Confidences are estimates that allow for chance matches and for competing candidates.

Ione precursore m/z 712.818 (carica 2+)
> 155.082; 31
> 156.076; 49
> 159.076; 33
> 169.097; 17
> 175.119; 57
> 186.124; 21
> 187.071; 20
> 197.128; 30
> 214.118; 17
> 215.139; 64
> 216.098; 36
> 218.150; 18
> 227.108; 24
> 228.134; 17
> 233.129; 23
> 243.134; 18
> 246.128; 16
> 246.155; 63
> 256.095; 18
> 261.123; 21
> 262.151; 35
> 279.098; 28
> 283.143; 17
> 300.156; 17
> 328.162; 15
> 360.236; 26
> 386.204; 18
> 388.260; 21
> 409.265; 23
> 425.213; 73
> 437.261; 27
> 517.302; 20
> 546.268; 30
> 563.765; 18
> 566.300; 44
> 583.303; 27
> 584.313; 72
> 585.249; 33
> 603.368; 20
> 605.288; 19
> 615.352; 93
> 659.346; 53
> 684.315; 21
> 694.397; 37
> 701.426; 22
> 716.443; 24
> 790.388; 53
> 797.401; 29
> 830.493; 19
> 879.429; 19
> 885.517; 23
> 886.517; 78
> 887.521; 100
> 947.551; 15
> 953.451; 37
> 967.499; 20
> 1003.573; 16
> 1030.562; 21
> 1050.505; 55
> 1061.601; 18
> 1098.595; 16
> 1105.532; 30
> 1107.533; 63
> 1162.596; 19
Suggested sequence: DAMGPYMLNADAR
Certainty: 0.99
Modifications: none | Formula: C59H93N17O20S2 | Intensity explained: 23% | Source protein: Lipoprotein (Rmet_0185, Q1LS05) | Position in protein: 249-261 | Observed mass: 1423.621 Da | Order not shown by the fragments: D1-A2, N9-D11
Annotated peaks:
m/z 159.076: a2
m/z 175.119: y1
m/z 187.071: b2
m/z 246.155: y2
m/z 546.268: y5
m/z 659.346: y6
m/z 790.388: y7
m/z 953.451: y8
m/z 1050.505: y9
m/z 1107.533: y10

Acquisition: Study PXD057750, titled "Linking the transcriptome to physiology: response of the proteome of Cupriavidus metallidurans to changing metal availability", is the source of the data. The sample derives from Cupriavidus metallidurans CH34. Sample details: medium: Tris-buffered mineral salt medium with sodium gluconate. Proteins were digested with trypsin. The mass spectrometer used was Orbitrap Exploris 480, with HCD as the fragmentation method.